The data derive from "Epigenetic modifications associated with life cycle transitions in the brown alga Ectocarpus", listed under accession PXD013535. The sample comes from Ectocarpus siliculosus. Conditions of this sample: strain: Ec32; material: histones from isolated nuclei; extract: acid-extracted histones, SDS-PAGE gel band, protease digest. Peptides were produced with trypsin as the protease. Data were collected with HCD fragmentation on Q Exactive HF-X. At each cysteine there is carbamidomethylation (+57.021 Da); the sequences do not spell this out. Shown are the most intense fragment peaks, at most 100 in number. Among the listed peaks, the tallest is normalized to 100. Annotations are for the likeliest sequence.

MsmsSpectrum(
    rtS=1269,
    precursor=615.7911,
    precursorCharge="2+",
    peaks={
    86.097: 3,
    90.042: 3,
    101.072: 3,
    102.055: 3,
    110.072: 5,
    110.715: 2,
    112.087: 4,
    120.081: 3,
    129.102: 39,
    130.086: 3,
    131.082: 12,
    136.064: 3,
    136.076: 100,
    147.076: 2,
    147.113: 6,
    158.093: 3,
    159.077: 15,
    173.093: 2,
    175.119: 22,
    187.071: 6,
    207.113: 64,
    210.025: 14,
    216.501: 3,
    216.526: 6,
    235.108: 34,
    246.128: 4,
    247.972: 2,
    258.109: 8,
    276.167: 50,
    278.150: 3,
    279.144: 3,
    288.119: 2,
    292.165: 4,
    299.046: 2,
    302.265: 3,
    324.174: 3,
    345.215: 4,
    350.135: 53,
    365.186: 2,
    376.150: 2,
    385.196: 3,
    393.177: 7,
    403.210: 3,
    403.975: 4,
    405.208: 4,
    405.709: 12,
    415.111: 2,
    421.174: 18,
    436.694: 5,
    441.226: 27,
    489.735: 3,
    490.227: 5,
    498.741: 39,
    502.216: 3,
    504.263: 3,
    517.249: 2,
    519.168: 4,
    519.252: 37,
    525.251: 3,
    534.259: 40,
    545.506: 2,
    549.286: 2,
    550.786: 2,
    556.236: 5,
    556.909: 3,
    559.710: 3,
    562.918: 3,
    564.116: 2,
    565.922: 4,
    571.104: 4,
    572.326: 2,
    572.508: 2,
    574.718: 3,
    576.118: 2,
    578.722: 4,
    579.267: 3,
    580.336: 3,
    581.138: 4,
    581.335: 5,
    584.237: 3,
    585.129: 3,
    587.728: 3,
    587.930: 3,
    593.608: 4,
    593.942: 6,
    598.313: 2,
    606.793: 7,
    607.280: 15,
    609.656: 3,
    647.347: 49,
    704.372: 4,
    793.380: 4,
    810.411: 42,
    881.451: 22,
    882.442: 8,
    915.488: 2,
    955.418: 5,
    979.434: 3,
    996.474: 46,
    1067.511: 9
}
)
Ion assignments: 102.055 (immonium E) | 112.087 (immonium R-NH3) | 136.076 (immonium Y) | 158.093 (y1-NH3) | 159.077 (AD-CO internal) | 175.119 (y1) | 187.071 (AD internal) | 207.113 (a2) | 235.108 (b2) | 258.109 (ADA internal) | 276.167 (y2) | 292.165 (YK internal) | 324.174 (y5++) | 350.135 (b3) | 393.177 (a4) | 405.208 (y3) | 405.709 (y6++) | 421.174 (b4) | 441.226 (y7++) | 489.735 (y8-H2O++) | 490.227 (y8-NH3++) | 498.741 (y8++) | 519.252 (y4) | 525.251 (y9-H2O++) | 534.259 (y9++) | 556.236 (a5) | 584.237 (b5) | 607.280 (precursor-NH3++) | 647.347 (y5) | 793.380 (y6-NH3) | 810.411 (y6) | 881.451 (y7) | 955.418 (b8) | 996.474 (y8) | 1067.511 (y9)
Best match: YADAYKNETR (high, 99%)
Mods: none
Chemical formula: C53H79N15O19
Precursor mass error: -0.0 ppm
Intensity explained: 74%
Cleavages seen: 9 of 9
From protein: Oxidoreductase, NAD-binding, myo-inositol 2-dehydrogenase (Esi_0110_0059, D7FHR9)
Position in protein: 316-325
Taxon: Ectocarpus siliculosus
Precursor neutral mass: 1229.568 Da
Order not shown by the fragments: none